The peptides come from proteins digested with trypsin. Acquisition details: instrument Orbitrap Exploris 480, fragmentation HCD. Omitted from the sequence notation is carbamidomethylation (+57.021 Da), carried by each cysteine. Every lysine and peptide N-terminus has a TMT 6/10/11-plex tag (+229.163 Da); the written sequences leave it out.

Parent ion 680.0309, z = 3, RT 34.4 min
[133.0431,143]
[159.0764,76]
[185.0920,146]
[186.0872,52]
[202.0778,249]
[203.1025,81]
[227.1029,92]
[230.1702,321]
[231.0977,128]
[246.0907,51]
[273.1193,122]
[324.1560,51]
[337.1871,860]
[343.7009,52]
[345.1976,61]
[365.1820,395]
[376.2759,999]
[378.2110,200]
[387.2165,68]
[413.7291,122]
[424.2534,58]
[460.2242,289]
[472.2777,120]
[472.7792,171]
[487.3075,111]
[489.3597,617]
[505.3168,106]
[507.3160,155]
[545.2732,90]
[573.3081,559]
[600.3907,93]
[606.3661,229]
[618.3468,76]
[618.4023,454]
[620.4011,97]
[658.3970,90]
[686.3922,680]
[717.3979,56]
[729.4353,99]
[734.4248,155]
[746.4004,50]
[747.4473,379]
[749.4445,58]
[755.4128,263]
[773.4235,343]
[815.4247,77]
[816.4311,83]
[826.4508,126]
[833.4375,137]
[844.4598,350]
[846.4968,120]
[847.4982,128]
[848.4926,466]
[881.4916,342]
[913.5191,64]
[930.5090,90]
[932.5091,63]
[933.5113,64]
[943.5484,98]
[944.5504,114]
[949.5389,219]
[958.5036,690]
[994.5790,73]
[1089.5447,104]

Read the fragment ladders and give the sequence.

From precursor m/z 680.0309 and charge 3+, the neutral mass comes to 2037.071 Da.

The y series goes from the C-terminus, and its starting value is water plus a proton (19.018):
y1 376.2759: +357.2581 = K(+229.16)
y2 489.3597: +113.0838 = L/I
y3 618.4023: +129.0426 = E
y4 747.4473: +129.0450 = E
y5 848.4926: +101.0453 = T
y6 949.5389: +101.0463 = T
Subtract the last y ion from the whole peptide (MH+): 1088.54 = residues left unassigned

The b ions, taken from the N-terminus, build up from a proton (1.007):
b1 345.1976: +344.1903 = D with the terminal +229.16
b2 460.2242: +115.0266 = D
b3 573.3081: +113.0839 = L/I
b4 686.3922: +113.0841 = L/I
b5 773.4235: +87.0313 = S
b6 844.4598: +71.0363 = A
b7 958.5036: +114.0438 = N
b8 1089.5447: +131.0411 = M

The sequence assigned to this spectrum is DDLISANMTTEELK, and its computed mass is 2037.071 Da. The mass differences alone cannot distinguish L from I.

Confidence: 99%
Labelled peaks:
* 159.08 = int SA
* 185.09 = int TT-H2O
* 186.09 = int AN
* 203.10 = int TT
* 230.17 = tag ion
* 231.10 = int TE
* 246.09 = int NM
* 273.12 = int SAN
* 345.20 = b1
* 376.28 = y1
* 460.22 = b2
* 489.36 = y2
* 573.31 = b3
* 600.39 = y3-H2O
* 618.40 = y3
* 658.40 = a4
* 686.39 = b4
* 729.44 = y4-H2O
* 747.45 = y4
* 755.41 = b5-H2O
* 773.42 = b5
* 826.45 = b6-H2O
* 844.46 = b6
* 848.49 = y5
* 930.51 = a7
* 932.51 = y6-NH3
* 933.51 = y6-NH3 isotope
* 949.54 = y6
* 958.50 = b7
* 1089.54 = b8
Likely also present: TGVMAGSVCPPEIMK (3+), giving b3 487.31, y2 507.32, b4 618.35, y3 620.40, y4 749.44, b7 833.44, y5 846.50, y6 943.55